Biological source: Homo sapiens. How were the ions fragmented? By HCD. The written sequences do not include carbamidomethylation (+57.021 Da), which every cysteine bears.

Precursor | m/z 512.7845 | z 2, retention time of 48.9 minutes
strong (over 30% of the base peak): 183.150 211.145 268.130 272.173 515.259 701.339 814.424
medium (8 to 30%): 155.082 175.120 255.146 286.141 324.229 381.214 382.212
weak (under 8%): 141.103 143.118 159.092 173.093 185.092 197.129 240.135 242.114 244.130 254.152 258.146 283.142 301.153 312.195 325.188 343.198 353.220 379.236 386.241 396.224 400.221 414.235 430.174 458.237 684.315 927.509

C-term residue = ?
Arginine (R).

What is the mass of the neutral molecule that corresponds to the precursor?
1023.554 Da, obtained as 2 × (m/z − 1.00728).

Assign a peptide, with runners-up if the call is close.
PIIWGGEPR (prob. 99%)

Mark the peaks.
159.09	immonium W
175.12	y1
183.15	a2
211.15	b2
255.15	y2-NH3
272.17	y2
324.23	b3
430.17	WGGE internal
458.24	y4
515.26	y5
684.32	y6-NH3
701.34	y6
814.42	y7
927.51	y8

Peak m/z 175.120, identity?
m/z 175.120 represents y1, namely the last residue (R), charge 1+.

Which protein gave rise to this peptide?
Acyl-coenzyme A thioesterase 1 (ACOT1, Q86TX2), residues 381 to 389 (not unique: other genes encoding it, 1).

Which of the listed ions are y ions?
y1, y2, y4, y5, y6, y7 and y8.